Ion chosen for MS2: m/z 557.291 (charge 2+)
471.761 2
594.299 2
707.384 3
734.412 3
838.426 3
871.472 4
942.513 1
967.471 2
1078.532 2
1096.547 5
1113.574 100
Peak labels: 734.412 y5, 871.472 y6, 942.513 y7, 471.761 y7++, 594.299 b5, 707.384 b6, 838.426 b7, 967.471 b8, 1113.574 parent
Candidates, best first:
  GNAHK(hib)IMEK	probable, 90%
Formula: C47H80N14O15S; Calculated mass: 1112.5648 Da; Bonds covered: 7 of 8; Taxon: Mus musculus; Precursor neutral mass: 1112.567 Da

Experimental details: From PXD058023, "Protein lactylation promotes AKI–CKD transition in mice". Organism of origin: Mus musculus. Proteins were digested with trypsin. The mass spectrometer was timsTOF Pro. Processing: isotope clusters collapsed and converted to charge 1; other peaks left as measured.